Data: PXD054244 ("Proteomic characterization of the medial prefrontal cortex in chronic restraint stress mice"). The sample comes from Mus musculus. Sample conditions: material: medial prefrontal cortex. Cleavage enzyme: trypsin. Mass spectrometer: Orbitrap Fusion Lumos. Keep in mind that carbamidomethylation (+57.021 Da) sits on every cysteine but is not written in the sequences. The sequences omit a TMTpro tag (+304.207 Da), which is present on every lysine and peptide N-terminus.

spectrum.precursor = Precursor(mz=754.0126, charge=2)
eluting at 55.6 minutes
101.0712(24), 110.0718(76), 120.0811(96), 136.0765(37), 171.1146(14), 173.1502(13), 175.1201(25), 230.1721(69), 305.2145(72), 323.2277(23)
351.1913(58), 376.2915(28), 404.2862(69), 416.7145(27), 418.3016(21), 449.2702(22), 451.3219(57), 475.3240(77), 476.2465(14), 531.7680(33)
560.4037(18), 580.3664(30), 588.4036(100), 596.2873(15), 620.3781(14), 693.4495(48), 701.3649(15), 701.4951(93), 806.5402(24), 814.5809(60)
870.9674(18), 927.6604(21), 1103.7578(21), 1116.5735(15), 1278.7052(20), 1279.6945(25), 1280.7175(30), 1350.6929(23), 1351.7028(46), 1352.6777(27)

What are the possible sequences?
VALLLLEK (99%)

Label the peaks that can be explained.
588.4036: b3; 701.4951: b4; 475.3240: b2; 305.2145: cleaved tag; 404.2862: b1; 814.5809: b5; 451.3219: y1; 693.4495: y3; 580.3664: y2; 376.2915: a1; 806.5402: y4; 1103.7578: y7; 927.6604: b6; 560.4037: a3

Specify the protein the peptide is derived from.
Mitochondrial inner membrane m-AAA protease component AFG3L2 (Afg3l2, Q8JZQ2), residues 725 to 732 (other genes whose proteins hold it: 1).

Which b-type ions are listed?
b1, b2, b3, b4, b5 and b6.

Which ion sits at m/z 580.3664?
m/z 580.3664 is due to y2, that is, the last 2 residues (EK), charge 1+.